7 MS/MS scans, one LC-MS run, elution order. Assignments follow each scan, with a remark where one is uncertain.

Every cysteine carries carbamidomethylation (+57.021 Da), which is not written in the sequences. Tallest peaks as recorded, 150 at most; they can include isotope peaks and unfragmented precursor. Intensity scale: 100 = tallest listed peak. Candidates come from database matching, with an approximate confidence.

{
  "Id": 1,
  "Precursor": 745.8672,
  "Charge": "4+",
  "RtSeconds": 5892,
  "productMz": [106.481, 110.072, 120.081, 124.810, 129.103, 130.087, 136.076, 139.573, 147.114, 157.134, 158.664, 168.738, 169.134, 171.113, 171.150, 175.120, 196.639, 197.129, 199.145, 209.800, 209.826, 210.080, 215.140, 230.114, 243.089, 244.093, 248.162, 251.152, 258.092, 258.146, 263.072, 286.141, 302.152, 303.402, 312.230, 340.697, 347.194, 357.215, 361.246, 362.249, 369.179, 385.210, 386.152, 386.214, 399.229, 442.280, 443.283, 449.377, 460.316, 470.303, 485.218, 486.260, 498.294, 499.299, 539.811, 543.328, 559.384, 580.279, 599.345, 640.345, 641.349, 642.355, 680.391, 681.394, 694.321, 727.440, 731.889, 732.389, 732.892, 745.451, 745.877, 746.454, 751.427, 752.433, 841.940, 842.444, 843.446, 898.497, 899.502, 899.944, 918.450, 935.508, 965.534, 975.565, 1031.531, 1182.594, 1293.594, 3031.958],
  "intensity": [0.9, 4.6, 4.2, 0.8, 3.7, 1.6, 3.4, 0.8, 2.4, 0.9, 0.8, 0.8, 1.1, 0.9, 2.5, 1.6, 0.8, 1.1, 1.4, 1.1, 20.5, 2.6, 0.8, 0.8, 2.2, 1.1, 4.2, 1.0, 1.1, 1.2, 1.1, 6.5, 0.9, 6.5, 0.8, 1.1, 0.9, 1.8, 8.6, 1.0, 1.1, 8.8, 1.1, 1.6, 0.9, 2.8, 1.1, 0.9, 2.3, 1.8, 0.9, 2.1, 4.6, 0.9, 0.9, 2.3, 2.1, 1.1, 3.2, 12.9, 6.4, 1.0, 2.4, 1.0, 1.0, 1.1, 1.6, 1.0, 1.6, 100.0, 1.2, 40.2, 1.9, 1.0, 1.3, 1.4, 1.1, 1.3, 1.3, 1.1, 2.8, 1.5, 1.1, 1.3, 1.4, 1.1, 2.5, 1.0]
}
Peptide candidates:
* VPCGAVGHGALYHSQSPEAYFAHTPGLR as its M+1 isotope	strong
* VPCGAVGHGALYHSQ(deam)SPEAYFAHTPGLR	very weak
Either deamidation, or the instrument picked a heavier isotope.
Chemical formula: C133H195N39O38S
Intensity explained: 10%
Identified fragments, assuming the first: immonium H at 110.072; immonium F at 120.081; immonium Y at 136.076; y(4) at 442.280; y(6) at 680.391; y(5) at 543.328; y(7) at 751.427; y(1) at 175.120; y(8) iso1 at 899.502; y(8) at 898.497; y(6)(2+) at 340.697; b(2) at 197.129; y(4) iso1 at 443.283; a(2) at 169.134; y(6) iso1 at 681.394; y(7) iso1 at 752.433; b(5) at 485.218

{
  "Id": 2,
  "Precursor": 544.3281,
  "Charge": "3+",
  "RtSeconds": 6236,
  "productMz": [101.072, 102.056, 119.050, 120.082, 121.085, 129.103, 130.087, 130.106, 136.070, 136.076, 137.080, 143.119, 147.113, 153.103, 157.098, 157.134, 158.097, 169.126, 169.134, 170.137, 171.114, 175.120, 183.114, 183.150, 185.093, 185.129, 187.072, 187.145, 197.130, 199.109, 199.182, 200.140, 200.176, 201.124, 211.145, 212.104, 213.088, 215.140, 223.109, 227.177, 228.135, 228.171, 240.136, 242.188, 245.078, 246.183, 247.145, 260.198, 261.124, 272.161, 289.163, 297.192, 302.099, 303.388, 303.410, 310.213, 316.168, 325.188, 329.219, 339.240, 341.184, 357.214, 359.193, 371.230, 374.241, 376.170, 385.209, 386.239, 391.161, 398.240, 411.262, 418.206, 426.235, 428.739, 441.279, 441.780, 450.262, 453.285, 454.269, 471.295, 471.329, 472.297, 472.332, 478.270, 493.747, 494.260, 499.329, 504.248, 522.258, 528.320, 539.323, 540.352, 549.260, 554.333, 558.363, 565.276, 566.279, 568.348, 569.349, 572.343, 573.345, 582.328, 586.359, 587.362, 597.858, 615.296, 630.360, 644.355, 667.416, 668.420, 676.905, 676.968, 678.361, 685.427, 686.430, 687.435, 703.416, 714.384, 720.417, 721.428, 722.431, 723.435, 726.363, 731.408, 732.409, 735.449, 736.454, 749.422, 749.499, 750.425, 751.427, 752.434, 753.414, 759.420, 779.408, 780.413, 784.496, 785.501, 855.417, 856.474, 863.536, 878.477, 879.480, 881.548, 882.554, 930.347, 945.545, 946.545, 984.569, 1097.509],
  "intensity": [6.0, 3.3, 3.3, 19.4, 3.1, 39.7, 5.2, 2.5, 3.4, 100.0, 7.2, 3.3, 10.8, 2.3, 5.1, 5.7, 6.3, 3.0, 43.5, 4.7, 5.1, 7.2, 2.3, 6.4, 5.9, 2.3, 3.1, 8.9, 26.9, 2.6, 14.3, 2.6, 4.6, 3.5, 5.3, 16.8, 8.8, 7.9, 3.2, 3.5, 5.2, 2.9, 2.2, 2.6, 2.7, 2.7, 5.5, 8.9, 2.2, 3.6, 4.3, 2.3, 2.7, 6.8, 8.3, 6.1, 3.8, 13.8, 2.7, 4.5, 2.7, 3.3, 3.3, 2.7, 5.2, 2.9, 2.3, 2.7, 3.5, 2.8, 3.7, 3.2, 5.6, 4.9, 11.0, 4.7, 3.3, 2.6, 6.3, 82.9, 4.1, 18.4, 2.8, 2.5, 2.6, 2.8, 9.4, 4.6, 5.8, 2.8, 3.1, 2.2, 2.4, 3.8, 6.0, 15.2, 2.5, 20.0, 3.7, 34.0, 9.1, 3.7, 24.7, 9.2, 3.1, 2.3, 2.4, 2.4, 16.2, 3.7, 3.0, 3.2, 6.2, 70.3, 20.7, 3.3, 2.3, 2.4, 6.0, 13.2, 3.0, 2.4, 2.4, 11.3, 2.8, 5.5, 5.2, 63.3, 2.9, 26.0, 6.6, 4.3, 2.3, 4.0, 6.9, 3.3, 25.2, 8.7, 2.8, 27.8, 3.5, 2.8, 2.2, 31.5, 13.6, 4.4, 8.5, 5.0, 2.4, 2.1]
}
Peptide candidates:
* KVTGISYPVLTPNLK as its M+1 isotope	very strong
Chemical formula: C76H128N18O21
Intensity explained: 73%
Identified fragments: immonium Y at 136.076; y(4) at 471.295; y(6) at 685.427; b(7) at 749.422; PV-CO internal at 169.134; y(1)-H2O at 129.103; y(5) at 572.343; y(8) at 881.548; PV internal at 197.130; b(7) iso1 at 750.425; y(7) at 784.496; b(6) at 586.359; y(6) iso1 at 686.430; b(6)-H2O at 568.348; y(4) iso1 at 472.297; PN internal at 212.104; y(6)-H2O at 667.416; PNL internal at 325.188; y(8) iso1 at 882.554; a(7) at 721.428; b(7)-H2O at 731.408; y(8)(2+) at 441.279; y(1) at 147.113; b(5) at 499.329; b(6) iso1 at 587.362; y(5) iso1 at 573.345; LT-CO internal at 187.145; y(2) at 260.198; y(7) iso1 at 785.501; b(9) at 945.545; LT internal at 215.140; immonium Y iso1 at 137.080; b(7) iso2 at 751.427; y(4)-NH3 at 454.269; PVL internal at 310.213; a(6) at 558.363; LTPN internal at 426.235; b(2)-NH3 at 211.145; y(1)-NH3 at 130.087; y(3) at 374.241; NL internal at 228.135; GI internal at 171.114; b(9) iso1 at 946.545; y(8)(2+) iso1 at 441.780; PV-CO internal iso1 at 170.137; a(2) at 200.176; b(7) iso3 at 752.434; a(5) at 471.329; y(5)-H2O at 554.333; PVLT internal at 411.262; y(6)-H2O iso1 at 668.420; b(6)-H2O iso1 at 569.349; TGI internal at 272.161; VT internal at 201.124; y(8)-H2O at 863.536; GI-CO internal at 143.119; TGIS internal at 359.193; y(3)-NH3 at 357.214; y(6) iso2 at 687.435; a(7) iso1 at 722.431; b(2) at 228.171; b(7)-H2O iso1 at 732.409; VTGI internal at 371.230; b(3) at 329.219; b(4) at 386.239; NL-CO internal at 200.140; y(2)-H2O at 242.188; TP internal at 199.109; y(4)-H2O at 453.285; y(1)-H2O iso1 at 130.106; a(7) iso2 at 723.435; VT-H2O internal at 183.114; YP internal at 261.124

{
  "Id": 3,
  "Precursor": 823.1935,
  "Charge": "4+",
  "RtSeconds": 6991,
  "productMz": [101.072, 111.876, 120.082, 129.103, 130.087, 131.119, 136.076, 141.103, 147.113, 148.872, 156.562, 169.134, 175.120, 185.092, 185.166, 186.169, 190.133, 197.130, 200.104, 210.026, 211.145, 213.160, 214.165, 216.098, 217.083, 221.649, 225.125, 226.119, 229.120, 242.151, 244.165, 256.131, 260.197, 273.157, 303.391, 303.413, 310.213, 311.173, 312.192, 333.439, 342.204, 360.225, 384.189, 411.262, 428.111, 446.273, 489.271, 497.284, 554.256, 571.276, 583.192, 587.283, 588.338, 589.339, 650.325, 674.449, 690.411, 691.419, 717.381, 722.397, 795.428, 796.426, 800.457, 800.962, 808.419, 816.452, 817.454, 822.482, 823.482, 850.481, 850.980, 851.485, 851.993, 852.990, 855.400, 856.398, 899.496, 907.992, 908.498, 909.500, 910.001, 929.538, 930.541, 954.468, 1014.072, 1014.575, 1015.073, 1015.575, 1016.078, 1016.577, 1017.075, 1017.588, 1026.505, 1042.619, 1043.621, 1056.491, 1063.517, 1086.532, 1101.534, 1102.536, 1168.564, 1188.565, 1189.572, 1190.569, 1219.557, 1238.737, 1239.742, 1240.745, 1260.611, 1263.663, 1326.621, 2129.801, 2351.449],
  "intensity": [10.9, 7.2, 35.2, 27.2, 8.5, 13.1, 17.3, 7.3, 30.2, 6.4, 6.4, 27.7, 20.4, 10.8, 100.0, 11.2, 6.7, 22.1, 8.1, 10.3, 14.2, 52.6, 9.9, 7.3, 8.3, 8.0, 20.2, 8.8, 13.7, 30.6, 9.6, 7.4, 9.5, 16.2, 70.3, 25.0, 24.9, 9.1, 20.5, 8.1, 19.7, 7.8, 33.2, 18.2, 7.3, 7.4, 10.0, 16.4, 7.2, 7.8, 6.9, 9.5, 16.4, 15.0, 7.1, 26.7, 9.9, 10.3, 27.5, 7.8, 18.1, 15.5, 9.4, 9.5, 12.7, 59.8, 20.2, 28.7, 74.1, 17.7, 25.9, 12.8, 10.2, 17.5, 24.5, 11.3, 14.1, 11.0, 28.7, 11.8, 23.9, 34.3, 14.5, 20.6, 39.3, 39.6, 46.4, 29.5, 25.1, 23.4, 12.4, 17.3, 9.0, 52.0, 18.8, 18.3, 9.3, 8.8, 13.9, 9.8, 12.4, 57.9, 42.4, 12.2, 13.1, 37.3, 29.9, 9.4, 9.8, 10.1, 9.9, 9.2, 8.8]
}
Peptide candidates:
* IVEPETGAKENVNQSAPSAQPVLIVEVENVK as its M+1 isotope	weak
* IVEPETGAKENVN(deam)QSAPSAQPVLIVEVENVK	very weak
* IVEPETGAKEN(deam)VNQSAPSAQPVLIVEVENVK	very weak
Either deamidation, or the instrument picked a heavier isotope.
Taxon: Drosophila melanogaster
Identified fragments, assuming the first: a(2) at 185.166; y(7) at 816.452; b(2) at 213.160; y(9) at 1042.619; y(11) at 1238.737; y(8) at 929.538; QSAP internal at 384.189; y(1) at 147.113; y(11) iso1 at 1239.742; y(6) at 717.381; y(1)-H2O at 129.103; PVL internal at 310.213; y(7) iso1 at 817.454; b(3) at 342.204; y(9) iso1 at 1043.621; y(5) at 588.338; y(5) iso1 at 589.339; y(8) iso1 at 930.541; a(2) iso1 at 186.169; immonium Q at 101.072; y(4) at 489.271; b(2) iso1 at 214.165; y(11) iso2 at 1240.745; y(1)-NH3 at 130.087; y(3) at 360.225; SAP internal at 256.131

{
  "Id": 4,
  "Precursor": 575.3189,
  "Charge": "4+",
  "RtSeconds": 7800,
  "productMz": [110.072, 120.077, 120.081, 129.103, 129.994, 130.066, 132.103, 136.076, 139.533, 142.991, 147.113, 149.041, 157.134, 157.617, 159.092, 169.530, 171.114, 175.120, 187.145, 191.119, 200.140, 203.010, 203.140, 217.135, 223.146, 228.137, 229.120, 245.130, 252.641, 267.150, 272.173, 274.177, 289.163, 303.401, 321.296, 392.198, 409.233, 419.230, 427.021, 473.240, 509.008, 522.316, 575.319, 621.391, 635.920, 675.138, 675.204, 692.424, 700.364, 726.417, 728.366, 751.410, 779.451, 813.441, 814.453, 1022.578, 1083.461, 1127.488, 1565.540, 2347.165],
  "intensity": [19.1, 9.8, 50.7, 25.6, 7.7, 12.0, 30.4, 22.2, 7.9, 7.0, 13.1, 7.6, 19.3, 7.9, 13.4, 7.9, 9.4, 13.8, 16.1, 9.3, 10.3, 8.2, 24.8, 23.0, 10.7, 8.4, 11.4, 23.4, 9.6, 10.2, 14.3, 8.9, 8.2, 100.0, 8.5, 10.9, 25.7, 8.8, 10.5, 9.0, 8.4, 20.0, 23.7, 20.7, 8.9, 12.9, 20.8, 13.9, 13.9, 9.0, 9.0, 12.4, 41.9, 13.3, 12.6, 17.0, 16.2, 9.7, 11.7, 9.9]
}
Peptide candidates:
* NLKEGASLPFFASGVSAVIHPR as its M+1 isotope	very strong
Chemical formula: C105H165N29O29
Intensity explained: 31%
Taxon: Drosophila melanogaster
Identified fragments: immonium F at 120.081; y(7) at 779.451; y(3) at 409.233; y(5) at 621.391; y(4) at 522.316; immonium H at 110.072; y(10) at 1022.578; y(2) at 272.173; b(7) at 700.364; y(6) at 692.424; y(1) at 175.120; b(8) at 813.441; PFF internal at 392.198; a(2) at 200.140; b(2) at 228.137

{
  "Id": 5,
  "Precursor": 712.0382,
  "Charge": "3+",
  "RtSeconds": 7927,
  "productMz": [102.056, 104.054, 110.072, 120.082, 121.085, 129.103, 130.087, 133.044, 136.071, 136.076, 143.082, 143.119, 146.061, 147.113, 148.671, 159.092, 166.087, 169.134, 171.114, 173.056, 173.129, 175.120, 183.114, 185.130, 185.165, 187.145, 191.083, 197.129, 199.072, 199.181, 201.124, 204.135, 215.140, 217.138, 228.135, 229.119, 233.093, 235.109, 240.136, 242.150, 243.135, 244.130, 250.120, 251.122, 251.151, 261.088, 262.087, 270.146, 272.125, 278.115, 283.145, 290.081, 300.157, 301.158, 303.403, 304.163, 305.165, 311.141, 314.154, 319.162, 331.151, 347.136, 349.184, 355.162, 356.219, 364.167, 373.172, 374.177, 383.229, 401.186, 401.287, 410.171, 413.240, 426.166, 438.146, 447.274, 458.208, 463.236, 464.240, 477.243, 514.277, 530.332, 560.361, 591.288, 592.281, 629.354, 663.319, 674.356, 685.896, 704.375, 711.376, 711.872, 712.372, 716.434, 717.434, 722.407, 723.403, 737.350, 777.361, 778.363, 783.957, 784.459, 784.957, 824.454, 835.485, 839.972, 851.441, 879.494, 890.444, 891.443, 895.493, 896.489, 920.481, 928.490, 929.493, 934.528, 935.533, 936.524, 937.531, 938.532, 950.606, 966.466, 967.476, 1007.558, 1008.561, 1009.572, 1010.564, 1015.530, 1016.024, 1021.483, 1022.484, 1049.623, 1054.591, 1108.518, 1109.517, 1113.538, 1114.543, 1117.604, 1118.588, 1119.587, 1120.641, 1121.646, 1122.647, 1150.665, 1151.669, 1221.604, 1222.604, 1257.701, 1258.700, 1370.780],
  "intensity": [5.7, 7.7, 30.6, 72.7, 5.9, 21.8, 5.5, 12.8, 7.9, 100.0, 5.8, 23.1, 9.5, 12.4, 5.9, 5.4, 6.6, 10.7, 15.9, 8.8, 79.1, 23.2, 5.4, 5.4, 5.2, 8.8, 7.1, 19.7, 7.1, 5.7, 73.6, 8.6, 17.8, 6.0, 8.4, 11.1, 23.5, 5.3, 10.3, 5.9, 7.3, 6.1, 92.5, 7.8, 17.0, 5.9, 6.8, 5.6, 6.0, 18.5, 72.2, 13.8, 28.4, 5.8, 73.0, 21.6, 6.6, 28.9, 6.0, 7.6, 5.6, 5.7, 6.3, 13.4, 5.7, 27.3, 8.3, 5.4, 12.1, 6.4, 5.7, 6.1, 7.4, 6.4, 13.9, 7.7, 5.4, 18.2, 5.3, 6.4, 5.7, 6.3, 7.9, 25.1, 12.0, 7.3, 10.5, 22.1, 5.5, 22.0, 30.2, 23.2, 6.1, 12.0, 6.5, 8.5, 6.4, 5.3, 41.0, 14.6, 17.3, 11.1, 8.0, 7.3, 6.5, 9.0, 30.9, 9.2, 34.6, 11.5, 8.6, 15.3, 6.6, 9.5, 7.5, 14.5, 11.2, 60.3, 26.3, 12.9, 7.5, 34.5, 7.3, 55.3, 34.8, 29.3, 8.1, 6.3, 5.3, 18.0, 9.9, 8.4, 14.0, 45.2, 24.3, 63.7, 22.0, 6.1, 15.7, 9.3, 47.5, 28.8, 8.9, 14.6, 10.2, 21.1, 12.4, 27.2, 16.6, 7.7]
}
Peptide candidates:
* NYCEPVLHLAGYSVEILR as its M+1 isotope	very strong
Chemical formula: C96H149N25O28S
Intensity explained: 31%
Identified fragments: immonium Y at 136.076; a(2) at 250.120; y(8) at 936.524; y(9) at 1007.558; y(10) at 1120.641; y(9) iso1 at 1008.561; immonium H at 110.072; y(9) iso2 at 1009.572; y(10) iso1 at 1121.646; y(11) at 1257.701; y(8) iso1 at 937.531; y(1) at 175.120; b(2) at 278.115; y(14)(2+) at 783.957; y(11) iso1 at 1258.700; b(3) at 438.146; y(8) iso2 at 938.532; immonium C(cam) at 133.044; y(6) at 716.434; y(14)(2+) iso1 at 784.459; y(16)(2+) at 928.490; y(7) at 879.494; y(15)-NH3(2+) at 839.972; y(10) iso2 at 1122.647; y(14)(2+) iso2 at 784.957; PVLHL internal at 560.361; a(2) iso1 at 251.122; y(12) at 1370.780; PVLH internal at 447.274; y(11)(2+) at 629.354; y(6) iso1 at 717.434; y(4) at 530.332; LAG internal at 242.150; b(2)-NH3 at 261.088; y(3) at 401.287; immonium E at 102.056; EIL internal at 356.219; y(12)(2+) at 685.896

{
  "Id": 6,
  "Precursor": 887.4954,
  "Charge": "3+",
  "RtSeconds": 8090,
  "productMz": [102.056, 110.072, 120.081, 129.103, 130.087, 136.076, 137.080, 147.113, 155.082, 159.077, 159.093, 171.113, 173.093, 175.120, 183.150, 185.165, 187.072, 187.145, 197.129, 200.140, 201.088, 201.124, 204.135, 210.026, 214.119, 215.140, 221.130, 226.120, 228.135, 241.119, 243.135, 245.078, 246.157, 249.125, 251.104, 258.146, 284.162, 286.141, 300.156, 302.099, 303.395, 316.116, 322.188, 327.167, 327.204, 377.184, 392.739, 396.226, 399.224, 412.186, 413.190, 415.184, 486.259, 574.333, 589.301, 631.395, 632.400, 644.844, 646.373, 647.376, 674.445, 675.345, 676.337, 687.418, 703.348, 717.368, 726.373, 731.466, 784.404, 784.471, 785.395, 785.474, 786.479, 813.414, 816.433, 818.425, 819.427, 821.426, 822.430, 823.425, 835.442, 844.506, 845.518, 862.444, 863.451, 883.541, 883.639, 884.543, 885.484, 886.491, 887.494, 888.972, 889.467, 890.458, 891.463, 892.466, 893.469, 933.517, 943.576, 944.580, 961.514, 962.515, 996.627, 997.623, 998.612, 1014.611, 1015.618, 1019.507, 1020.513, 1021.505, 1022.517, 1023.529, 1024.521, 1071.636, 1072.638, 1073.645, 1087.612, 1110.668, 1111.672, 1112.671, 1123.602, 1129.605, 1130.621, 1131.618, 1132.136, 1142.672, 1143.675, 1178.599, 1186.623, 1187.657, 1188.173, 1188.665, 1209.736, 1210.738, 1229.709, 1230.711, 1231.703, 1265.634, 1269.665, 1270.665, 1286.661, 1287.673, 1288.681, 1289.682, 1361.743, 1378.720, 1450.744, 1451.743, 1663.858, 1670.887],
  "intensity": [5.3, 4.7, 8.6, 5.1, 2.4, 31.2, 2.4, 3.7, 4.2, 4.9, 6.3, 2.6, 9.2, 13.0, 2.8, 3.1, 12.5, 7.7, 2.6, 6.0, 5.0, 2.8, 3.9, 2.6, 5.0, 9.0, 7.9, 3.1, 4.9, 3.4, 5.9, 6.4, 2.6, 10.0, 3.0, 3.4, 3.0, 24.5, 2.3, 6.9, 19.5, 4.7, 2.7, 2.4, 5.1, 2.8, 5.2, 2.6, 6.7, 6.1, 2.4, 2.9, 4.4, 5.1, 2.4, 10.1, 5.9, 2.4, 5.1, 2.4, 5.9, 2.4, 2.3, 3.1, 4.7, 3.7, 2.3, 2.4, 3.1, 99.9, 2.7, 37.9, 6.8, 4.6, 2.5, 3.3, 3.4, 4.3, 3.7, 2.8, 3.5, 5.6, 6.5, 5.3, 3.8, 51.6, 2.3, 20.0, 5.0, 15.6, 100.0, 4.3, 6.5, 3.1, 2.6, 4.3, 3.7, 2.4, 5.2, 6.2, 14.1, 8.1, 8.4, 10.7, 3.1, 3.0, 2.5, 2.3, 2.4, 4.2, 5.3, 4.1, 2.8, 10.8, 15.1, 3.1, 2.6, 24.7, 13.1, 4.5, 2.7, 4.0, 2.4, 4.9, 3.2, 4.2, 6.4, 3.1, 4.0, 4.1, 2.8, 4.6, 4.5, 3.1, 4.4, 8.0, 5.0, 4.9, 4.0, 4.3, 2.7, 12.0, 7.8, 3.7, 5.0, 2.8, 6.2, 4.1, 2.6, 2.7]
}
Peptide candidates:
* DAVLSGYRVPAGTYVNIVPLNALTR as its M+1 isotope	very strong
Chemical formula: C120H195N33O35
Intensity explained: 50%
Taxon: Drosophila melanogaster
Identified fragments: y(7) at 784.471; y(8) at 883.541; y(7) iso1 at 785.474; immonium Y at 136.076; y(10) at 1110.668; b(3) at 286.141; y(8) iso1 at 884.543; b(9) at 961.514; y(10) iso1 at 1111.672; y(1) at 175.120; b(2) at 187.072; b(13) at 1287.673; y(9) iso1 at 997.623; LT internal at 215.140; y(9) at 996.627; b(9) iso1 at 962.515; b(13) iso1 at 1288.681; LT-CO internal at 187.145; y(7) iso2 at 786.479; b(4) at 399.224; b(14) at 1450.744; NI-CO internal at 200.140; b(8) at 862.444; y(7)(2+) at 392.739; VNI internal at 327.204; y(5) at 574.333; VN internal at 214.119; a(2) at 159.077; NI internal at 228.135; y(11) at 1209.736; y(10) iso2 at 1112.671; b(5) at 486.259; b(13)-H2O iso1 at 1270.665; b(14) iso1 at 1451.743; b(11) at 1129.605; b(13)-H2O at 1269.665; b(12) at 1186.623; b(8) iso1 at 863.451; b(13) iso2 at 1289.682; a(3) at 258.146; y(11) iso1 at 1210.738; y(6) at 687.418; PAG internal at 226.120; LS internal at 201.124; YVN internal at 377.184; PLNA internal at 396.226; b(16) at 1663.858; y(20)(2+) at 1087.612; AV internal at 171.113; VP internal at 197.129; PAGTYV internal at 589.301; immonium Y iso1 at 137.080; a(9) at 933.517; PAGT internal at 327.167

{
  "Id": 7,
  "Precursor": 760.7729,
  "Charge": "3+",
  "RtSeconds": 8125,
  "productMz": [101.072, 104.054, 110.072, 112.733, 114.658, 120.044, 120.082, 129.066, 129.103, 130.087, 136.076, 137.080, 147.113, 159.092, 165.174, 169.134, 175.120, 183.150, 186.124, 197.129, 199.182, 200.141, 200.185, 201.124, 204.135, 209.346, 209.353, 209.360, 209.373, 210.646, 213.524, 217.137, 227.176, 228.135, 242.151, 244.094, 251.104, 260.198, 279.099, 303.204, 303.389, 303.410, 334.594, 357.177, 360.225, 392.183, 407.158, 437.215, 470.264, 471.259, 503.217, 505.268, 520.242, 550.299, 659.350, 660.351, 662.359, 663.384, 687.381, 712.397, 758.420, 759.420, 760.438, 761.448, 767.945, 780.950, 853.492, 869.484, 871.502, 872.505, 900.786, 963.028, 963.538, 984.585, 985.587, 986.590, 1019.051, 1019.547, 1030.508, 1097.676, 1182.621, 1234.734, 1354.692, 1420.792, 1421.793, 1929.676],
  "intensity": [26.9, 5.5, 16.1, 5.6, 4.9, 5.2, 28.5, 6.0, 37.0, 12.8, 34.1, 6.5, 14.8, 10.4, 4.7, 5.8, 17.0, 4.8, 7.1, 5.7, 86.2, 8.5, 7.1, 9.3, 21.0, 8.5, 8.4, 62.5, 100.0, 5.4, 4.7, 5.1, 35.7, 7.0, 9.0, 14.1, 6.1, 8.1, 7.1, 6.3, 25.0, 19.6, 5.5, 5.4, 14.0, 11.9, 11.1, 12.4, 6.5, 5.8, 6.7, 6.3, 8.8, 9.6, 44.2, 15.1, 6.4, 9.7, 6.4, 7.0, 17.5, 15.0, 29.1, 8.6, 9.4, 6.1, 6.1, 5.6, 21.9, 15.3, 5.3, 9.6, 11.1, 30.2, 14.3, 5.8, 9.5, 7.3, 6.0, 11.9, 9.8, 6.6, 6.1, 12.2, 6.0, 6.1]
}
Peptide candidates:
* LLQDYLIGEHLLLVGNQGVGK as its M+1 isotope	very strong
Chemical formula: C104H171N27O30
Intensity explained: 55%
Taxon: Drosophila melanogaster
Identified fragments: a(2) at 199.182; y(7) at 659.350; y(1)-H2O at 129.103; b(2) at 227.176; immonium Y at 136.076; y(10) at 984.585; prec(3+) at 760.438; immonium Q at 101.072; y(9) at 871.502; y(2) at 204.135; y(8) at 758.420; immonium H at 110.072; y(9) iso1 at 872.505; y(7) iso1 at 660.351; y(8) iso1 at 759.420; y(1) at 147.113; y(10) iso1 at 985.587; y(4) at 360.225; y(1)-NH3 at 130.087; IGEH internal at 437.215; y(14) at 1420.792; y(11) at 1097.676; DYL internal at 392.183; QDY internal at 407.158; y(18)(2+) iso1 at 963.538; b(10) at 1182.621; y(18)(2+) at 963.028; LQDY internal at 520.242; a(2) iso1 at 200.185; y(2)-H2O at 186.124; y(12) at 1234.734; b(4) at 470.264; immonium Y iso1 at 137.080; y(3) at 303.204; DYLI internal at 505.268; y(14) iso1 at 1421.793; y(5)-NH3 at 471.259; y(10) iso2 at 986.590; LQD internal at 357.177

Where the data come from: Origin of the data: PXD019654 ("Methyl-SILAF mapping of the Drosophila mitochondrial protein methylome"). Species sampled: Drosophila melanogaster. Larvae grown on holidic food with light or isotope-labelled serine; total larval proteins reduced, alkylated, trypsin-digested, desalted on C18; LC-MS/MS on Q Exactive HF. Digestion protease: trypsin. The peptide ions were fragmented by HCD.